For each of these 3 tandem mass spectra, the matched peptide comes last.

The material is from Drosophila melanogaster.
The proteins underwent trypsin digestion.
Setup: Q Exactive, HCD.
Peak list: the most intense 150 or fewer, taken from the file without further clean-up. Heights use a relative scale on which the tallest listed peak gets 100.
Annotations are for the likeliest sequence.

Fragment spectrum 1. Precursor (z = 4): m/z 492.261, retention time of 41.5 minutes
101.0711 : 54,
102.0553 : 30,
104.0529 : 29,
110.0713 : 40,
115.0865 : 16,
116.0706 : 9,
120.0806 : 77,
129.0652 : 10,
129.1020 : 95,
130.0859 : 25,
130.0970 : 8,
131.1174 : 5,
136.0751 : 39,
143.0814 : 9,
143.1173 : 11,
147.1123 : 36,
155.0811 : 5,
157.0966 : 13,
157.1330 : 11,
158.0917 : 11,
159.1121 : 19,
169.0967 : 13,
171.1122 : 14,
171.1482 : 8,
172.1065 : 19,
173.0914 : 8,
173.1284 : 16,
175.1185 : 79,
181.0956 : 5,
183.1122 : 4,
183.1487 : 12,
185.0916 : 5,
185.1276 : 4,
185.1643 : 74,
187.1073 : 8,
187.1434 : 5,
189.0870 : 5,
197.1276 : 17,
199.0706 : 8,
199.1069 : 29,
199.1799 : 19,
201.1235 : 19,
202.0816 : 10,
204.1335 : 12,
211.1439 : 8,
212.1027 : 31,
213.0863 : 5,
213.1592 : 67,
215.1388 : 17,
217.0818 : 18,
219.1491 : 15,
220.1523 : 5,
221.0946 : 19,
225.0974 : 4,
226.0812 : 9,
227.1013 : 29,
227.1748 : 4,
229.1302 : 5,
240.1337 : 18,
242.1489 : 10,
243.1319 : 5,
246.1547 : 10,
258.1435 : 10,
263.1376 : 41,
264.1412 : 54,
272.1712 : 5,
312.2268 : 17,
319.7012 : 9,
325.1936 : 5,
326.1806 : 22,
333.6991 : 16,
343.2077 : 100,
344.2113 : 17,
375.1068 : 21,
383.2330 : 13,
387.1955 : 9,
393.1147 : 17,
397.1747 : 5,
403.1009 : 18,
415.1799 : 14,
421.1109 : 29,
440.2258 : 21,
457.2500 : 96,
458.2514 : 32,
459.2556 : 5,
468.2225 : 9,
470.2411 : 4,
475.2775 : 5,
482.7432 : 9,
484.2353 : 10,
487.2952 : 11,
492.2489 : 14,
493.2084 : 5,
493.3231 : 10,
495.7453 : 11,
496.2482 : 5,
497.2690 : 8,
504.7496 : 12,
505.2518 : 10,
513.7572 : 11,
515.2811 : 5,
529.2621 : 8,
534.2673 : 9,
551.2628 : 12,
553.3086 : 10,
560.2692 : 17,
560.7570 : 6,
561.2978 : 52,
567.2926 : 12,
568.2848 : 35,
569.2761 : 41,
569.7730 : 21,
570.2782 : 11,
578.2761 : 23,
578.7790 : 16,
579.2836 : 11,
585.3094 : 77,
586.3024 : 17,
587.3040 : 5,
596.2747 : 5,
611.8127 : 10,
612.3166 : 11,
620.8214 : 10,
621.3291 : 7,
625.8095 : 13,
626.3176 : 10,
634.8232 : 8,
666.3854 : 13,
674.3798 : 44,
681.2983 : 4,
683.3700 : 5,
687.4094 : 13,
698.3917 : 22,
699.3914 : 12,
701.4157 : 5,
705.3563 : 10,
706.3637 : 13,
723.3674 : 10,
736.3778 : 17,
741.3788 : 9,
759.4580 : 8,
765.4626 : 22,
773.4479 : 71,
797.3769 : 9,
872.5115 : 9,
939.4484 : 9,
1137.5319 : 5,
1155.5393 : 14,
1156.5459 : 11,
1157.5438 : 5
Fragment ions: {"175.1185": "y1", "246.1547": "y2", "343.2077": "y3", "172.1065": "y3 2+", "457.2500": "y4", "229.1302": "y4 2+", "585.3094": "y5", "698.3917": "y6", "258.1435": "b2", "515.2811": "b4", "741.3788": "b6", "470.2411": "b8 2+", "513.7572": "b9 2+", "1155.5393": "b10", "578.2761": "b10 2+", "634.8232": "b11 2+", "158.0917": "y1-NH3", "326.1806": "y3-NH3", "440.2258": "y4-NH3", "568.2848": "y5-NH3", "240.1337": "b2-H2O", "497.2690": "b4-H2O", "723.3674": "b6-H2O", "504.7496": "b9-H2O 2+", "1137.5319": "b10-H2O", "569.2761": "b10-H2O 2+", "625.8095": "b11-H2O 2+", "102.0553": "a1", "415.1799": "EPTS internal", "484.2353": "KEPE internal", "101.0711": "imm(Q)", "344.2113": "y3 isotope", "458.2514": "y4 isotope", "459.2556": "y4 2nd isotope", "505.2518": "b9-H2O 2+ isotope", "569.7730": "b10-H2O 2+ isotope", "570.2782": "b10-H2O 2+ 2nd isotope", "578.7790": "b10 2+ isotope", "579.2836": "b10 2+ 2nd isotope", "699.3914": "y6 isotope", "1156.5459": "b10 isotope", "1157.5438": "b10 2nd isotope"}
Match: EKKEPEPTSEILQNPAR
How sure: very strong
Also possible: none in contention
Chemical formula: C84H140N24O30; Matched intensity: 35%; Source protein: 26S proteasome non-ATPase regulatory subunit 1 (Rpn2, Q9V3P6)

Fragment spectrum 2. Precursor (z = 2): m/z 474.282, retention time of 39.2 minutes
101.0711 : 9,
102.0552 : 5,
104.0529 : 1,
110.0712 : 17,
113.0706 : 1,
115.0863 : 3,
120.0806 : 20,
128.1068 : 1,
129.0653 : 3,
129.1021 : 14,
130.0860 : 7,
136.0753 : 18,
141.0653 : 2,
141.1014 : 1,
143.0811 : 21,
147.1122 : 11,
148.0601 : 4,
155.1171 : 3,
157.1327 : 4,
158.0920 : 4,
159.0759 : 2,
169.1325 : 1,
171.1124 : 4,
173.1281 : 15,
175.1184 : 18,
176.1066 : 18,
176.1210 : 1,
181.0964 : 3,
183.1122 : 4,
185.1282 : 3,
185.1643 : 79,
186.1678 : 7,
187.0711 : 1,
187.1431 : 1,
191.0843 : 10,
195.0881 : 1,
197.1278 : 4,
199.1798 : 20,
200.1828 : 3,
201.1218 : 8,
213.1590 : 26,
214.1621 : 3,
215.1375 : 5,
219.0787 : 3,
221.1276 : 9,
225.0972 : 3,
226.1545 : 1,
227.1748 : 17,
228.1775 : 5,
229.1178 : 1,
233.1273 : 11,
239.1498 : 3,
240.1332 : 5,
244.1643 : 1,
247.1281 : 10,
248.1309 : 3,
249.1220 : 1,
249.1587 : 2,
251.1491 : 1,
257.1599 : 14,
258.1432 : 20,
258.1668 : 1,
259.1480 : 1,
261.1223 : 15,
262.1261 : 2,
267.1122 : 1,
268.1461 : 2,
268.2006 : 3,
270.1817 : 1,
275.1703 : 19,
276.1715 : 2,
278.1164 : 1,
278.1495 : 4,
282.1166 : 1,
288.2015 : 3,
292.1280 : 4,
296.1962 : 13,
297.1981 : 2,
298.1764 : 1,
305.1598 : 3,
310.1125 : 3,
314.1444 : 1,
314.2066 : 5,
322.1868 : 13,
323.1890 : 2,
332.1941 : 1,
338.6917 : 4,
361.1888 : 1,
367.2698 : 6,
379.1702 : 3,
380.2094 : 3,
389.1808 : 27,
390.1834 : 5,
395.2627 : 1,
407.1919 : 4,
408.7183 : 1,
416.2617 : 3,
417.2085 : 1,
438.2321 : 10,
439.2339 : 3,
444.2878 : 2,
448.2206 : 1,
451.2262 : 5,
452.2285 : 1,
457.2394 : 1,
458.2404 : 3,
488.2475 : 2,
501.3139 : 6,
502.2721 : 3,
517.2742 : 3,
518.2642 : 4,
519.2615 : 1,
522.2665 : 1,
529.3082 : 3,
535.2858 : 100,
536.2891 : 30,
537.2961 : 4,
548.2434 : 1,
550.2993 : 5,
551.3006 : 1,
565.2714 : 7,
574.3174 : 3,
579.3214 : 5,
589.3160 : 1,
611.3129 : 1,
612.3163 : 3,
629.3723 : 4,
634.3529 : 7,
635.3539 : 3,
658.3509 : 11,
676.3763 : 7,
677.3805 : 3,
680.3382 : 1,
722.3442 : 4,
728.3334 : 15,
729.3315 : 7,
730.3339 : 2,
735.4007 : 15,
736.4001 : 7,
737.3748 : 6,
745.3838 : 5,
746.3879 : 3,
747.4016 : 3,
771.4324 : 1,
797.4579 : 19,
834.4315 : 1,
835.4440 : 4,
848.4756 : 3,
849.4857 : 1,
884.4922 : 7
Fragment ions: {"147.1122": "y1", "275.1703": "y2", "438.2321": "y3", "535.2858": "y4", "268.1461": "y4 2+", "634.3529": "y5", "735.4007": "y6", "213.1590": "b2", "314.2066": "b3", "129.1021": "y1-H2O", "130.0860": "y1-NH3", "257.1599": "y2-H2O", "258.1432": "y2-NH3", "517.2742": "y4-H2O", "518.2642": "y4-NH3", "296.1962": "b3-H2O", "395.2627": "b4-H2O", "185.1643": "a2", "298.1764": "TVP internal", "389.1808": "PYQ internal", "488.2475": "VPYQ internal", "101.0711": "imm(Q)", "136.0753": "imm(Y)", "186.1678": "a2 isotope", "214.1621": "b2 isotope", "259.1480": "y2-NH3 isotope", "276.1715": "y2 isotope", "297.1981": "b3-H2O isotope", "390.1834": "PYQ internal isotope", "439.2339": "y3 isotope", "536.2891": "y4 isotope", "537.2961": "y4 2nd isotope", "635.3539": "y5 isotope", "736.4001": "y6 isotope"}
Match: VLTVPYQK
How sure: very strong
Also possible: none in contention
Chemical formula: C45H74N10O12; Matched intensity: 46%; Source protein: DNA replication licensing factor MCM4 (dpa, Q26454)

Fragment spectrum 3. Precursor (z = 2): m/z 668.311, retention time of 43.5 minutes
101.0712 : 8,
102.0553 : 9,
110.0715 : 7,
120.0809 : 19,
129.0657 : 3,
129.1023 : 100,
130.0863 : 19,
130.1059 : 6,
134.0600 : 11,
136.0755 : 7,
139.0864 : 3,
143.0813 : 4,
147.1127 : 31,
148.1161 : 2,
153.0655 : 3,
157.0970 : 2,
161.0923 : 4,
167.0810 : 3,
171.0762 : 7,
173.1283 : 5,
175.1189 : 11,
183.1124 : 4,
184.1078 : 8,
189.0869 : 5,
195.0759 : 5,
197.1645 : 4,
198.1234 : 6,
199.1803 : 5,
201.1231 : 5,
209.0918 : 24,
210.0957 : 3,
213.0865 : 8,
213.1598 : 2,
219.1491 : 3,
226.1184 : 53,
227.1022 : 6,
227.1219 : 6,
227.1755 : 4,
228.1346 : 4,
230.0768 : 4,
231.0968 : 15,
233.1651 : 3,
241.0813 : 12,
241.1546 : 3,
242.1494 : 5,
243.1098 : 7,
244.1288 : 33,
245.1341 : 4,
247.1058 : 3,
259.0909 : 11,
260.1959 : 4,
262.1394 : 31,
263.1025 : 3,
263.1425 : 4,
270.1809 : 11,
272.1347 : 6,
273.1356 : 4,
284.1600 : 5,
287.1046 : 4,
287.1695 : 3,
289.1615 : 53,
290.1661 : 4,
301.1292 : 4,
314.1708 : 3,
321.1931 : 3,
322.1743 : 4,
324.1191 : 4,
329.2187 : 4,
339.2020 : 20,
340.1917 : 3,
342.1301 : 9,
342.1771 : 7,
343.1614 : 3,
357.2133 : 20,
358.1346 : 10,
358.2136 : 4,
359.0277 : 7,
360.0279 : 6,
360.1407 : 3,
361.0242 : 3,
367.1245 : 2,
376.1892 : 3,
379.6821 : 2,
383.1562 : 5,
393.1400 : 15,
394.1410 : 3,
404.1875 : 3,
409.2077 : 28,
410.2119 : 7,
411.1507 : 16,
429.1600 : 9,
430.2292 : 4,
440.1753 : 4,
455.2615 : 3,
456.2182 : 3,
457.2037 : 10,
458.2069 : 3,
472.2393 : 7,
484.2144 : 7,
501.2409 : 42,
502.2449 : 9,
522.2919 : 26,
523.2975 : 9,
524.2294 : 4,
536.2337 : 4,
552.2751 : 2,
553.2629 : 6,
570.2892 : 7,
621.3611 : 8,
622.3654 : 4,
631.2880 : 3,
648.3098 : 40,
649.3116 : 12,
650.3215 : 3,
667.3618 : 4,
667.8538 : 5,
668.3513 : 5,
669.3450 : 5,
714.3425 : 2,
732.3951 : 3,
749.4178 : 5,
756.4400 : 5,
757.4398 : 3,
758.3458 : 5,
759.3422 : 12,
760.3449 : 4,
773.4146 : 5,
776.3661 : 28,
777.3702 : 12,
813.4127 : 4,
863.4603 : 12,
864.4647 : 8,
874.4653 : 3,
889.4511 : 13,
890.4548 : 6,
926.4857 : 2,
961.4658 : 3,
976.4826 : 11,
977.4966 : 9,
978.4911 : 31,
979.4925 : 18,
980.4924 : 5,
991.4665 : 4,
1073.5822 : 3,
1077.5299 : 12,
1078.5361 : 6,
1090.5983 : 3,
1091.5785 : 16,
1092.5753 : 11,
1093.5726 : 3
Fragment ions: {"175.1189": "y1", "289.1615": "y2", "404.1875": "y3", "501.2409": "y4", "648.3098": "y5", "776.3661": "y6", "889.4511": "y7", "976.4826": "y8", "1077.5299": "y9", "259.0909": "b2", "360.1407": "b3", "272.1347": "y2-NH3", "484.2144": "y4-NH3", "631.2880": "y5-NH3", "759.3422": "y6-NH3", "379.6821": "y6-H2O 2+", "241.0813": "b2-H2O", "342.1301": "b3-H2O", "429.1600": "b4-H2O", "102.0553": "a1", "231.0968": "a2", "430.2292": "TSLQ internal", "101.0712": "imm(Q)", "120.0809": "imm(F)", "290.1661": "y2 isotope", "502.2449": "y4 isotope", "649.3116": "y5 isotope", "760.3449": "y6-NH3 isotope", "777.3702": "y6 isotope", "890.4548": "y7 isotope", "1078.5361": "y9 isotope"}
Match: EETSLQFPDNR
How sure: very strong
Also possible: none in contention
Chemical formula: C56H86N16O22; Matched intensity: 29%; Source protein: Bifunctional glutamate/proline--tRNA ligase (GluProRS, P28668)